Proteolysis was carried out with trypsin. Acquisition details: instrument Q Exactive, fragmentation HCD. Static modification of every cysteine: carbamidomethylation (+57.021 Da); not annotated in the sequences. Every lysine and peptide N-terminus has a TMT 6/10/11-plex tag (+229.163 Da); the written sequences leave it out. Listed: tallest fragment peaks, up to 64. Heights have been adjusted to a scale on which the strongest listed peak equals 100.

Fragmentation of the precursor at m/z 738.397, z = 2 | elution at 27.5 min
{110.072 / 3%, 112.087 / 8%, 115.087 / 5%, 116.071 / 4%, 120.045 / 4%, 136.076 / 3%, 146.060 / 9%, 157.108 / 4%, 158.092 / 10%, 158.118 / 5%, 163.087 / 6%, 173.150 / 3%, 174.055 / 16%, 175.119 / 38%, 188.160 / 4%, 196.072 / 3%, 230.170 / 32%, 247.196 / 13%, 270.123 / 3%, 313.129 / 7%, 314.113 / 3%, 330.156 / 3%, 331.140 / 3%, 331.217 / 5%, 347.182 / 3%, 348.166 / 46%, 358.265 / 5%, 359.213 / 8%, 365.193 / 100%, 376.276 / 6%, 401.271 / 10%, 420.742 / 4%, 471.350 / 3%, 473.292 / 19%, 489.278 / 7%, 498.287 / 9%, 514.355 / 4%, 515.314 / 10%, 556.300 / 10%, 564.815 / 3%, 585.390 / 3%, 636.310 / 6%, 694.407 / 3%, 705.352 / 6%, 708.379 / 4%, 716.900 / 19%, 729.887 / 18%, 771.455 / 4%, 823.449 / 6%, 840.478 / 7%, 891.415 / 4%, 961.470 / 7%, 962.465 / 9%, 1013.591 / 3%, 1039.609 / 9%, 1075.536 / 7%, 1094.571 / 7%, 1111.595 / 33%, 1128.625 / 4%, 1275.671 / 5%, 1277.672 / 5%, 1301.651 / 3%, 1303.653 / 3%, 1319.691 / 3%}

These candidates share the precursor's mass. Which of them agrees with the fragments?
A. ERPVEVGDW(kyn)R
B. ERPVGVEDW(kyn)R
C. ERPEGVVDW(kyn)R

The answer is A, ERPVEVGDW(kyn)R.

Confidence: fairly confident, 90%
Peak labels: imm R-NH3 (112.09), y(1)-H2O (157.11), y(1)-NH3 (158.09), y(1) (175.12), whole tag (230.17), a(1) (331.22), y(2)-H2O (347.18), y(2)-NH3 (348.17), b(1) (359.21), y(2) (365.19), b(5) 2+ (420.74), b(2)-NH3 (498.29), b(2) (515.31), b(8) 2+ (556.30), y(5) (636.31), b(4)-NH3 (694.41), precursor-NH3 2+ (729.89), b(5)-NH3 (823.45), b(5) (840.48), y(8) (961.47), b(8)-NH3 (1094.57), b(8) (1111.60)